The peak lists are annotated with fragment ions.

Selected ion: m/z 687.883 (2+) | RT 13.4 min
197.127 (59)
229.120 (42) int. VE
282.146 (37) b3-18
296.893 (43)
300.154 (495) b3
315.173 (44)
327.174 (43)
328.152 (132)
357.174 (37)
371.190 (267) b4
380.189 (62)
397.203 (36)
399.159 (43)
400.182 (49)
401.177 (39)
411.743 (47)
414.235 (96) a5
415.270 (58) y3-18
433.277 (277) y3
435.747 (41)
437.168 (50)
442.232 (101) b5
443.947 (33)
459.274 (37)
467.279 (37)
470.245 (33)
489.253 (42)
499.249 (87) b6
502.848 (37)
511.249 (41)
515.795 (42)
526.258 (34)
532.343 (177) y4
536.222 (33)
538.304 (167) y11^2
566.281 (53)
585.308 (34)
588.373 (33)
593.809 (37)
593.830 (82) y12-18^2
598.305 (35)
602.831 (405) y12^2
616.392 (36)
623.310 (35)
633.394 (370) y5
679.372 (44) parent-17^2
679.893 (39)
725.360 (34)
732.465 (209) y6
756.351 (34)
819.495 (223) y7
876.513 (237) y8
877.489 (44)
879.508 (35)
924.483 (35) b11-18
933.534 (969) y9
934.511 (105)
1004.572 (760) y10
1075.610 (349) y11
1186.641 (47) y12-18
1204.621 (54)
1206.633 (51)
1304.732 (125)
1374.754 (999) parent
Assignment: AVEAAGGSVTVTK[Carbamidomethyl]K
Reliability: 0.65
Next best: AVEAAGGSVTVTKK[Carbamidomethyl] (0.05)
The doubt is over which residue is modified.
Measured neutral mass: 1373.751 Da

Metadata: Sample source (organism): Caulobacter vibrioides NA1000. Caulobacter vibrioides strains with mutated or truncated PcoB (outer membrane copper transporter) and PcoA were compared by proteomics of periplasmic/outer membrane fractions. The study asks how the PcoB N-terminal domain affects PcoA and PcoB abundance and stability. Recorded for this sample: strain: NA1000; medium: PYE. Digestion protease: trypsin. The mass spectrometer was timsTOF Pro.